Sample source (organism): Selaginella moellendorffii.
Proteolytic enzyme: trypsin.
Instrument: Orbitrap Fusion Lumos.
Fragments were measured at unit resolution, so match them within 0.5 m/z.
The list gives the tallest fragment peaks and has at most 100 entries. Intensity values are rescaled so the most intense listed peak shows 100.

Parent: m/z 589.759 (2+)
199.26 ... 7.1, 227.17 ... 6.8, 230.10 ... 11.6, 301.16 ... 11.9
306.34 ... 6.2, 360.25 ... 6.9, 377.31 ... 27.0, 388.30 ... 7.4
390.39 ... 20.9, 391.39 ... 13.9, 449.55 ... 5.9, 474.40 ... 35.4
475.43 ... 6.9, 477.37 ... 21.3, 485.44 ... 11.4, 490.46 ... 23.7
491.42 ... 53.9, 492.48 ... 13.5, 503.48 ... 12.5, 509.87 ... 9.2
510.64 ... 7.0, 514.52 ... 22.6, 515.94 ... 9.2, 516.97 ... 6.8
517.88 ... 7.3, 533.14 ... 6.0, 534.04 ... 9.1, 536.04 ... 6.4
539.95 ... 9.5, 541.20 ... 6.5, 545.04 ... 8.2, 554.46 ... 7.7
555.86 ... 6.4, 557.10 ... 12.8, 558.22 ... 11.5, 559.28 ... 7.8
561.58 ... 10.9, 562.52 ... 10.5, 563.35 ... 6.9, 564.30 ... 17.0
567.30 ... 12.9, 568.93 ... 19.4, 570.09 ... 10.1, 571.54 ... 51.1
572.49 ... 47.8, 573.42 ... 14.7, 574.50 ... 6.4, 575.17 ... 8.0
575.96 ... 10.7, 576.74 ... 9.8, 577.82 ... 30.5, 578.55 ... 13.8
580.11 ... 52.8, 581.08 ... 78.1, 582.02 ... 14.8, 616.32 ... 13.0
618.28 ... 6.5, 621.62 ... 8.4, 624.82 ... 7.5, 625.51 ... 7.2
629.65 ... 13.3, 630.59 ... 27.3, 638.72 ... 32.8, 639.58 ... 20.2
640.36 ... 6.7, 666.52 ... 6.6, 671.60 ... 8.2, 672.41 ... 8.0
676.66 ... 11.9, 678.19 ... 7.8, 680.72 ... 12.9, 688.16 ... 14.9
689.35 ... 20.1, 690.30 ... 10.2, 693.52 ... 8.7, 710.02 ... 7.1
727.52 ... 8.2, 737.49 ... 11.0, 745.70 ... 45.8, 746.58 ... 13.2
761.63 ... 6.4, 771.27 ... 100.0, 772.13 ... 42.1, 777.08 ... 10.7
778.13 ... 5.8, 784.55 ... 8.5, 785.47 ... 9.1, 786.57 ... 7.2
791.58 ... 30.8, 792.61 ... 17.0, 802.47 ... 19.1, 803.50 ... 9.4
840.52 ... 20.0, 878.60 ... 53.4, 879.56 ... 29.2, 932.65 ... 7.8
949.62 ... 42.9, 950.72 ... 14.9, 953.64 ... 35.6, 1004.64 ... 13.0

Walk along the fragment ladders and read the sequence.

At charge 2+, a precursor m/z of 589.759 gives a neutral mass of 1177.503 Da.

y ions in order from the C-terminus, measured from water plus a proton (19.018):
y2 306.34: +287.32 = a gap, perhaps M + R, or T + W
y3 377.31: +70.97 = A
y4 490.46: +113.15 = L/I
y5 561.58: +71.12 = A
y7 791.58: +230.00 = a gap, perhaps D + D, or E + T, or M + V
y8 878.60: +87.02 = S
y9 949.62: +71.02 = A
Going from the last y ion to the whole peptide (MH+): 228.89 = a gap, perhaps D + N, or K/Q + T

b series, reading in from the N-terminus, initial value a proton (1.007):
b2 230.10: +229.09 = a gap, perhaps D + N, or K/Q + T
b3 301.16: +71.06 = A
b4 388.30: +87.14 = S
b5 503.48: +115.18 = D
b6 618.28: +114.80 = D
b7 689.35: +71.07 = A
b8 802.47: +113.12 = L/I
b10 1004.64: +202.17 = a gap, perhaps A + M, or C + V, or D + S, or T + T
Delta mass, final b ion to full peptide (MH+ minus water): 155.86 = R

The complement of y 306.34 lies 131.46 from b 1004.64: M

From these steps alone: [229.09 Da]ASDDALAMR. L = Leu or Ile.

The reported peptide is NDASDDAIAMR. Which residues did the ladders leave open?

The gap of 229.09 is ND, calculated 229.070.
Whole peptide: calculated 1177.503 Da, measured 1177.503.

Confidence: near certain, 99%
Fragment assignments: 306.34 -> y2, 377.31 -> y3, 490.46 -> y4, 561.58 -> y5, 791.58 -> y7, 878.60 -> y8, 949.62 -> y9, 230.10 -> b2, 301.16 -> b3, 388.30 -> b4, 503.48 -> b5, 618.28 -> b6, 689.35 -> b7, 802.47 -> b8, 1004.64 -> b10, 932.65 -> y9-NH3, 784.55 -> b8-H2O, 785.47 -> b8-NH3, 581.08 -> parent-H2O²⁺, 690.30 -> b7 iso1, 792.61 -> y7 iso1, 803.50 -> b8 iso1, 879.56 -> y8 iso1, 950.72 -> y9 iso1